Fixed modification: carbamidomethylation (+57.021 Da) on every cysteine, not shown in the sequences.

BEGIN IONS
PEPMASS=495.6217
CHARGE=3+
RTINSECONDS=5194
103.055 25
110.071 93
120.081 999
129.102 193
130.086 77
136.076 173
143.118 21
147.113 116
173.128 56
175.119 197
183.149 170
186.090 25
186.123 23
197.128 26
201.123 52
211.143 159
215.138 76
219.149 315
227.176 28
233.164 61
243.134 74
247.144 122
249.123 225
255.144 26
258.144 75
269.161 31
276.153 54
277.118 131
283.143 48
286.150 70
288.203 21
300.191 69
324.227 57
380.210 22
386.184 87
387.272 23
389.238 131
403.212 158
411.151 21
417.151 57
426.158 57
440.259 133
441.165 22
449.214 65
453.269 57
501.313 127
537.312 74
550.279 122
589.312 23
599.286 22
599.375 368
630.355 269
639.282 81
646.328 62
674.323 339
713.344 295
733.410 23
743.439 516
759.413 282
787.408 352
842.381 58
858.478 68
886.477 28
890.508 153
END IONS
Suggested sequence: ERYPAGLVPILEK, confident, 99%
Mods: none | Chemical formula: C69H113N17O19 | Calculated mass: 1483.8399 Da | Mass error: +2.3 ppm | Intensity explained: 33% | Cleavages seen: 8 of 12 | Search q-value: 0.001 | Neutral mass: 1483.843 Da | Stretches of unproven order: E1-R2, P4-G6, P9-I10
Annotated peaks: 147.113 [y1] | 276.153 [y2] | 389.238 [y3] | 599.375 [y5] | 300.191 [y5++] | 286.150 [b2] | 449.214 [b3] | 674.323 [b6] | 787.408 [b7] | 886.477 [b8] | 129.102 [y1-H2O] | 130.086 [y1-NH3] | 258.144 [y2-H2O] | 599.286 [b5-H2O] | 646.328 [a6] | 759.413 [a7] | 858.478 [a8] | 324.227 [PIL internal] | 453.269 [PILE internal] | 136.076 [imm Y]
Apparently also in the isolation window: VFLENVIR [z=2] - 175.119 [y1] | 247.144 [b2] | 288.203 [y2] | 387.272 [y3] | 501.313 [y4] | 630.355 [y5] | 743.439 [y6] | 890.508 [y7]

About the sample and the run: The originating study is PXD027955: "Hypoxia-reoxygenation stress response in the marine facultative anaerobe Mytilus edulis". Source species: Mytilus edulis. The proteins underwent trypsin digestion. The experiment used Q Exactive as its mass spectrometer.